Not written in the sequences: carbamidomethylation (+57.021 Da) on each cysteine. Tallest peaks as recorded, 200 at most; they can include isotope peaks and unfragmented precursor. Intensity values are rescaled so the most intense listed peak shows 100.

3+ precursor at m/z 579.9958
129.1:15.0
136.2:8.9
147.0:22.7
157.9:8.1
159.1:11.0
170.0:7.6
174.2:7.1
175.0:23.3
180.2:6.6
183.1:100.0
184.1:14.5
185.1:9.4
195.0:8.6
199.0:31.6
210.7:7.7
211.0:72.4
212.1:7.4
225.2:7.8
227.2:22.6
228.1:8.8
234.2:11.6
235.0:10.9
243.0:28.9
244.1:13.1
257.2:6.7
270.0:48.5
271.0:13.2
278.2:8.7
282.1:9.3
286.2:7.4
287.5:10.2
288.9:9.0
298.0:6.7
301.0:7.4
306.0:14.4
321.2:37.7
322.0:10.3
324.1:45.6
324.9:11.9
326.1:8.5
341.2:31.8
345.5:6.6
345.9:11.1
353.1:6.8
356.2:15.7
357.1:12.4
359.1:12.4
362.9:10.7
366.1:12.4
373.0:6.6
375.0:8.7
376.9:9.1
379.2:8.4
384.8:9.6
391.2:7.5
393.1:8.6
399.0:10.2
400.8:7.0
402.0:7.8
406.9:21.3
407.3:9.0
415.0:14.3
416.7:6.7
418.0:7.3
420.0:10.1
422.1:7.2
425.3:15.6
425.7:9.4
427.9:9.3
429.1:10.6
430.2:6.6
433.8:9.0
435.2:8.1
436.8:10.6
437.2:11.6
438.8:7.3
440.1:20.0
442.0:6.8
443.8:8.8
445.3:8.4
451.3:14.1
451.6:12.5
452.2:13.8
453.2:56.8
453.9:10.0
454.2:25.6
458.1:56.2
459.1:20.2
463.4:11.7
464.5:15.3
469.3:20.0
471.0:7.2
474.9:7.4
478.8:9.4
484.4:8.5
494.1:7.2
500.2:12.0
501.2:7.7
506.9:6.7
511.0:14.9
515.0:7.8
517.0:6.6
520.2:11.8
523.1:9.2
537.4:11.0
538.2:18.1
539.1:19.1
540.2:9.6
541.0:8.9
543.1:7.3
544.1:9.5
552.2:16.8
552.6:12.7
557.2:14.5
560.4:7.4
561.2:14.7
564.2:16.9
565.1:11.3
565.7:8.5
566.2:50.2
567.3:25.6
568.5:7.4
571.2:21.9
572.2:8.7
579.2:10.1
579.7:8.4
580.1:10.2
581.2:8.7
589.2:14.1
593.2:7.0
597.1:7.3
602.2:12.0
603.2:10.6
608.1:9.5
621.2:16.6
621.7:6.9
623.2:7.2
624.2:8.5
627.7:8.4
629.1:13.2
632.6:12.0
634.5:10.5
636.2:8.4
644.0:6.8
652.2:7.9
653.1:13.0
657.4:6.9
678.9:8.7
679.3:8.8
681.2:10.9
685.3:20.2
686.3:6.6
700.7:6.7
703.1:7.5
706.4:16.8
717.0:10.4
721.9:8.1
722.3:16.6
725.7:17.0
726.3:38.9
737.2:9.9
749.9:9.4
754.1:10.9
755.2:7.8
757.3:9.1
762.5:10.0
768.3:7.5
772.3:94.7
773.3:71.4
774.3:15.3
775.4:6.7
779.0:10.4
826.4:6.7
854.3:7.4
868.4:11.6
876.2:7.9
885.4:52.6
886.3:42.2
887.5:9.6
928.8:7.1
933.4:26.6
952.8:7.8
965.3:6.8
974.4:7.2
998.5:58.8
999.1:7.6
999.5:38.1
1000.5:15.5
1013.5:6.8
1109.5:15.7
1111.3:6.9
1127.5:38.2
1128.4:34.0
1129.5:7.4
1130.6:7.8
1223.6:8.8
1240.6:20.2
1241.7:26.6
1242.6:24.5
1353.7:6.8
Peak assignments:
y1: 147.0
y3: 321.2
y4: 458.1
y5: 571.2
y5++: 286.2
y6: 685.3
y7: 772.3
y8: 885.4
y9: 998.5
y10: 1127.5
y11: 1240.6
y12: 1353.7
y13++: 726.3
b2: 175.0
y4-H2O: 440.1
b3-H2O: 270.0
b7-H2O: 722.3
y4 M+1: 459.1
y5 M+1: 572.2
y6 M+1: 686.3
y10 M+1: 1128.4
Proposed peptides:
  SSIPLLELISNLHSSK (very high, 99%)
PTMs: none
Molecular formula: C77H132N20O25
Calculated mass: 1736.9672 Da
Precursor error: -1.0 ppm
Cleavages seen: 13 of 15
From protein: HAD-superfamily hydrolase, subfamily IA, variant 3 (Tery_4648, Q10VV6)
Position in protein: 71-86
Species: Trichodesmium erythraeum
Measured neutral mass: 1736.966 Da

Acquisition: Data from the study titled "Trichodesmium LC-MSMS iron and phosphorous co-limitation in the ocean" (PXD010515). The sample was obtained from Trichodesmium erythraeum IMS101. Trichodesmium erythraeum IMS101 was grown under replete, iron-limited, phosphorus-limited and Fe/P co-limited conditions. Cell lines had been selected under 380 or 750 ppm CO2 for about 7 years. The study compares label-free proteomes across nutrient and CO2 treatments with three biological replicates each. Sample details: strain: IMS101. The protease here was trypsin. Instrument used: Orbitrap Fusion. Fragment tolerance: 0.5 m/z.